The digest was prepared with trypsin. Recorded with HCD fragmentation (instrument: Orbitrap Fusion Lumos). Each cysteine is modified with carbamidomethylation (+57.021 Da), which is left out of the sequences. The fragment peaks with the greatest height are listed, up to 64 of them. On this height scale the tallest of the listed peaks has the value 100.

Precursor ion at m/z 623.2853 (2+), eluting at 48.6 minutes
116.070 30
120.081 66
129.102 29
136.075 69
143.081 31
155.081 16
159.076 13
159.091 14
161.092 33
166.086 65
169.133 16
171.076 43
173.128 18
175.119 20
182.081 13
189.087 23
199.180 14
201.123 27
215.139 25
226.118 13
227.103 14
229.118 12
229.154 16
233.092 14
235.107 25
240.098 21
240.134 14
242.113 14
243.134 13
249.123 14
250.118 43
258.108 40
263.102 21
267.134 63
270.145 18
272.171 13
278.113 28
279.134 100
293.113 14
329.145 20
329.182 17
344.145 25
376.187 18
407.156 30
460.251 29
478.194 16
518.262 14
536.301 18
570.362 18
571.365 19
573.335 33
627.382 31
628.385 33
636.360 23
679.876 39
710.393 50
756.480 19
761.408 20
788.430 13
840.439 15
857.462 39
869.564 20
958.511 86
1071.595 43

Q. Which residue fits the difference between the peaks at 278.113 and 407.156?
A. The two peaks differ by 129.043; this matches glutamate (E), residue mass 129.043.

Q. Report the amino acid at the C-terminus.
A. Phenylalanine (F).

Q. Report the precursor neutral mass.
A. Computed: 1244.556 Da. Method: (m/z − 1.00728) × 2.

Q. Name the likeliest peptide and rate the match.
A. NYEASVDSLTF
Estimated confidence: near certain

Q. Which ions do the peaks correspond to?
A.
136.075  immonium Y
120.081  immonium F
166.086  y1
267.134  y2
250.118  a2
407.156  b3
278.113  b2
478.194  b4
249.123  y2-H2O

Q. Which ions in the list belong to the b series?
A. b2, b3 and b4.